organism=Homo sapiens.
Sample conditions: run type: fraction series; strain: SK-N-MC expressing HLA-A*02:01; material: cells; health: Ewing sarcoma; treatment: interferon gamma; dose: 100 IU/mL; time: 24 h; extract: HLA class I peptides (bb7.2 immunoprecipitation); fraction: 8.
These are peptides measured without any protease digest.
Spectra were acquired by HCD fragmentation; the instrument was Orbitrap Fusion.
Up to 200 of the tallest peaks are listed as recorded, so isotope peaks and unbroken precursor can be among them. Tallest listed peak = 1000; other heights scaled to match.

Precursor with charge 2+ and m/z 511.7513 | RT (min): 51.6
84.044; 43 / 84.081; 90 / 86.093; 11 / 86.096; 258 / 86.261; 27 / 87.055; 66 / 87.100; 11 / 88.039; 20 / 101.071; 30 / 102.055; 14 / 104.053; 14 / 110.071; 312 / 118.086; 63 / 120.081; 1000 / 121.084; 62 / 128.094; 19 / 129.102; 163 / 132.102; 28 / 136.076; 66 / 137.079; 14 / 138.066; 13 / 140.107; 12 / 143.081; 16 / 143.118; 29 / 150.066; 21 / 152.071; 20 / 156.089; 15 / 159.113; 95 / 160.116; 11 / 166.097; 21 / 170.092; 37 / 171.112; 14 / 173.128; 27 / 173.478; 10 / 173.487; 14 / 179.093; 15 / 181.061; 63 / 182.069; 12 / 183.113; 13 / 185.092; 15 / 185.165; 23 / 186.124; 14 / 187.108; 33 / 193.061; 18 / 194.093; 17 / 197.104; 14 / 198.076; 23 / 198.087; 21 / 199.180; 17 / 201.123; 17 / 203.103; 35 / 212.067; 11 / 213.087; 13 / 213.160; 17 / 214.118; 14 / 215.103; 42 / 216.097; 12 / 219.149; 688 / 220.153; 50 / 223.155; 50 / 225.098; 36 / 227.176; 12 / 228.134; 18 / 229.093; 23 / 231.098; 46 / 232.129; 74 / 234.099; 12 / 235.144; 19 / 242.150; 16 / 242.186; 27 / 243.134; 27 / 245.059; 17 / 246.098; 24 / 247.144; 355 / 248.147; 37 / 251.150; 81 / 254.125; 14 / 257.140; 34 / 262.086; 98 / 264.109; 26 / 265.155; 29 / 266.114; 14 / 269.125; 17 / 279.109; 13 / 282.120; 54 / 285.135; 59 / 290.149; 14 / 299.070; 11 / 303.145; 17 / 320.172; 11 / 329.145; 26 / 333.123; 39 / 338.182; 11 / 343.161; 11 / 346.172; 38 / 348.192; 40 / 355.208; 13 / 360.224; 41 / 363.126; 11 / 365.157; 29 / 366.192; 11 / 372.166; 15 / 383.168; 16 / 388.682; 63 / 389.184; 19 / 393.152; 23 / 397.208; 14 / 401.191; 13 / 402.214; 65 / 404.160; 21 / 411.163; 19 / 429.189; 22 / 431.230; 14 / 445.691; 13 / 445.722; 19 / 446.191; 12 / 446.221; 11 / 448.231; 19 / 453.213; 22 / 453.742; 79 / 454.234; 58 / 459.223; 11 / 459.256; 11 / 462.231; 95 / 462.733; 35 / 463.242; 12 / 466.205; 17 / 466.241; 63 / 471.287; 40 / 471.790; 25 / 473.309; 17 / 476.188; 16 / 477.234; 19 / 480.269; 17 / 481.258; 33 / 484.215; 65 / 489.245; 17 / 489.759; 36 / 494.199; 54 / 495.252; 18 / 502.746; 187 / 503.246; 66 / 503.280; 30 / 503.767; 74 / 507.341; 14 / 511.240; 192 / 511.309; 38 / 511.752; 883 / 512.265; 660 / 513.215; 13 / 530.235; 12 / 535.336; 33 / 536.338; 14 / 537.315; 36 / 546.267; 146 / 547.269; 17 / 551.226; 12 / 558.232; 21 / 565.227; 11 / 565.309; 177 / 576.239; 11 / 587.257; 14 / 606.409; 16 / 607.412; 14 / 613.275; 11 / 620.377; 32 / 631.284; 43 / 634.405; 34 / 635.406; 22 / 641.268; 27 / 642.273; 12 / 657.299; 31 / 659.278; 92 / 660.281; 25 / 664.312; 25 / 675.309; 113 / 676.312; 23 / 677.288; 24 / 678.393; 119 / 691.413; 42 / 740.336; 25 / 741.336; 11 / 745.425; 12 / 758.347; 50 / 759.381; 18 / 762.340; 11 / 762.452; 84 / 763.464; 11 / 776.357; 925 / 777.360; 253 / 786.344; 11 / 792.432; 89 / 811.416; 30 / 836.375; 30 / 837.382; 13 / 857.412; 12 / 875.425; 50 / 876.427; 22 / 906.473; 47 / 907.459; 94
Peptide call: FVTEGSHFV
Probability correct: 99%
Other possibilities: none in contention
Chemical formula: C48H67N11O14
Calculated monoisotopic mass: 1021.4869 Da
Error: +1.1 ppm
Share of listed intensity explained: 53%
Backbone bonds with an ion: 8 of 8
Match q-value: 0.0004
Precursor neutral mass: 1021.488 Da
Stretches of unproven order: none
Marked peaks: 120.081 -> Imm-F, 776.357 -> y7, 511.752 -> parent 2+, 219.149 -> a2, 247.144 -> b2, 110.071 -> Imm-H, 777.360 -> y7 isotope, 502.746 -> parent-H2O 2+, 546.267 -> y5, 675.309 -> y6, 503.246 -> parent-H2O 2+ isotope, 402.214 -> y3, 118.086 -> y1, 388.682 -> y7 2+, 121.084 -> Imm-F isotope, 285.135 -> HF internal, 282.120 -> GSH internal, 758.347 -> b7, 220.153 -> a2 isotope, 875.425 -> y8, 231.098 -> TE internal, 84.044 -> Imm-E-H2O, 348.192 -> b3, 248.147 -> b2 isotope, 225.098 -> SH internal, 203.103 -> TE-CO internal, 257.140 -> HF-CO internal, 657.299 -> y6-H2O, 265.155 -> y2, 173.128 -> VT-CO internal, 264.109 -> GSH-H2O internal, 740.336 -> b7-H2O, 676.312 -> y6 isotope, 429.189 -> GSHF internal, 453.213 -> b8 2+, 876.427 -> y8 isotope, 477.234 -> b4, 389.184 -> y7 2+ isotope, 411.163 -> EGSH internal, 547.269 -> y5 isotope, 489.245 -> y4, 201.123 -> VT internal, 372.166 -> SHF internal, 102.055 -> Imm-E, 197.104 -> SH-CO internal, 183.113 -> VT-H2O internal, 213.087 -> TE-H2O internal, 857.412 -> y8-H2O, 741.336 -> b7-H2O isotope, 459.223 -> b4-H2O
Likely co-fragmented peptide: NM(+15.99)AAFLKNV (2+), giving 232.129 -> y2, 262.086 -> b2, 333.123 -> b3, 360.224 -> y3, 404.160 -> b4, 473.309 -> y4, 551.226 -> b5, 620.377 -> y5, 664.312 -> b6, 691.413 -> y6, 762.452 -> y7